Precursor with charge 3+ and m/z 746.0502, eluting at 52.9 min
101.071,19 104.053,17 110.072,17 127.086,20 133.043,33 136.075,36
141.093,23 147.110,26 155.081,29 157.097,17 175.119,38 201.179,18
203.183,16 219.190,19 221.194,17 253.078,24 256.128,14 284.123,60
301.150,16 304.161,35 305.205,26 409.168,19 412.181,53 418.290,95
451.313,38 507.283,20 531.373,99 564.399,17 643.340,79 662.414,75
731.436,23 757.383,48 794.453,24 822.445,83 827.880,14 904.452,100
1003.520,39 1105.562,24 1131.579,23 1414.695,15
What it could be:
* [+304.2054]-LLMC[+57.0215]PGEQVFNPIEER 99%
Mods: an iTRAQ 8-plex tag on the N-terminus and carbamidomethylation on C4
Molecular formula: C91[13C]7H158N25[15N]O29S2
Calculated monoisotopic mass: 2235.1335 Da
Precursor mass error: -2.1 ppm
Share of listed intensity explained: 58%
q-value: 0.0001
Protein match: Chitin-binding type-2 domain-containing protein (C7M84_001324, A0A3R7MLF6)
Specificity: one end was not made by the enzyme
Residues the ladder does not order: L1-M3, P5-E7, P12-E14
Interpreted peaks:
imm(Q)	101.071
imm(M)	104.053
internal PG-CO	127.086
imm(C(cam))	133.043
internal PG	155.081
y1	175.119
internal PGE	284.123
y2	304.161
internal PGEQ	412.181
y5	643.340
b3	662.414
y6	757.383
a4	794.453
b4	822.445
y7	904.452
y8	1003.520
b7	1105.562
y9	1131.579
y12	1414.695

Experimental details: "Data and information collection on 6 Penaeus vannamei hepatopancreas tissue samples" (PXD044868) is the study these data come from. Taxonomy: Penaeus vannamei. Proteins were digested with trypsin. Spectrometer: Q Exactive HF.